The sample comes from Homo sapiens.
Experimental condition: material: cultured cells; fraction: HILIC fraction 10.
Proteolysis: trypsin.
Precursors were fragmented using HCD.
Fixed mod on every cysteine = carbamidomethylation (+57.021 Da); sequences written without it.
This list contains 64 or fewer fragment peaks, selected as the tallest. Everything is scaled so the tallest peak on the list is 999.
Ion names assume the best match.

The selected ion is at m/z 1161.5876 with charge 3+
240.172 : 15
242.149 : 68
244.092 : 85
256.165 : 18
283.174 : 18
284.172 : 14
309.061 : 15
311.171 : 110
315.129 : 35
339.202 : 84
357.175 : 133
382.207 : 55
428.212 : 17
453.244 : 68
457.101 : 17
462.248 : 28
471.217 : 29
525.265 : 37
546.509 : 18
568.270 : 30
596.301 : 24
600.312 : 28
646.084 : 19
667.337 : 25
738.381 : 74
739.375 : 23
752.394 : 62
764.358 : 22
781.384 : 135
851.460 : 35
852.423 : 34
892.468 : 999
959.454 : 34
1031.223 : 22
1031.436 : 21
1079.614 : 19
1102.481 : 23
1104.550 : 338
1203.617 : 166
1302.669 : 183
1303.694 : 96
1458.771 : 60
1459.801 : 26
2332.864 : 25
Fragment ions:
242.149,int. LQ
244.092,int. QD
256.165,int. GVV
311.171,int. PNV
315.129,int. QGE
339.202,int. PIQ
357.175,int. LQD
382.207,int. PNVA
428.212,int. IQGE
453.244,int. PNVAA
462.248,y4+
471.217,b4+
525.265,int. PIQGE
568.270,b5+
596.301,int. PIQGEA
600.312,int. PNVAAF
764.358,b7-NH3+
781.384,b7+
852.423,b8+
892.468,y8+
1104.550,y10+
1203.617,y11+
1302.669,y12+
1458.771,y14+
Ranking:
1. [+43.0058]-ALQDPNVAAFMVEPIQGEAGVVVPDPGYLMGVR - fairly high, 90%
PTMs: carbamylation on the N-terminus
Error: +1.0 ppm
Share of listed intensity explained: 82%
Protein match: Ornithine aminotransferase, mitochondrial (OAT, P04181)
Protein positions: 218-250
Species: Homo sapiens
Precursor neutral mass: 3481.741 Da
Order not fixed by the main ion series: A1-D4, N6-V7, A9-A19, G20-V21, P24-D25, P26-L29, M30-R33